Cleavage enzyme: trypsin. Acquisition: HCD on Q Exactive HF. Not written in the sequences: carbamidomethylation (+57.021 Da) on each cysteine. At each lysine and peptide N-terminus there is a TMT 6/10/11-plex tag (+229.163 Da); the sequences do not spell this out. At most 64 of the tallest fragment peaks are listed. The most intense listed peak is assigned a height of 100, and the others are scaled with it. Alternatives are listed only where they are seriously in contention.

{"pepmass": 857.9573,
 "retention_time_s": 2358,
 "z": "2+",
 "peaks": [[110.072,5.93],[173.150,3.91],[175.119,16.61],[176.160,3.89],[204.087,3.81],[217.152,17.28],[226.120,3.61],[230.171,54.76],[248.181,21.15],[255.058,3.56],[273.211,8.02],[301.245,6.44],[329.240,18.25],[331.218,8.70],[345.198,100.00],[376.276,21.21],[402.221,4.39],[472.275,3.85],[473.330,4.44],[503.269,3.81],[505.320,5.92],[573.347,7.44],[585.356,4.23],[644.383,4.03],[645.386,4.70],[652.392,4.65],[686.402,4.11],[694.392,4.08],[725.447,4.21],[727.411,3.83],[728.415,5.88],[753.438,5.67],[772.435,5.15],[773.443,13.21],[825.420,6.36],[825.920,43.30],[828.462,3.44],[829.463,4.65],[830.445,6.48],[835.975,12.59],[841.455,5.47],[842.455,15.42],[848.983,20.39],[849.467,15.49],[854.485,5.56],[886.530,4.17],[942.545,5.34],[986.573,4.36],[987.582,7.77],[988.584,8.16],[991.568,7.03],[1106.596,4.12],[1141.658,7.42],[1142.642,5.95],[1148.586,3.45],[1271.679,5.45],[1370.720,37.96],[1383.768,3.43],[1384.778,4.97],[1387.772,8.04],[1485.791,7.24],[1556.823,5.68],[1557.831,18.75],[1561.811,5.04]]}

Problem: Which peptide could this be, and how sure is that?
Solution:
- N(+0.98)GPSFQTTFEK, high, 99%

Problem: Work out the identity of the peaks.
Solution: y1+ 376.276 | y2+ 505.320 | y3+ 652.392 | y4+ 753.438 | y5+ 854.485 | y10+ 1370.720 | b1+ 345.198 | b2+ 402.221 | whole tag 230.171

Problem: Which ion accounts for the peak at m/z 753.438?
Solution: For m/z 753.438, the assignment is y4+: the last 4 residues (TFEK), charge 1+.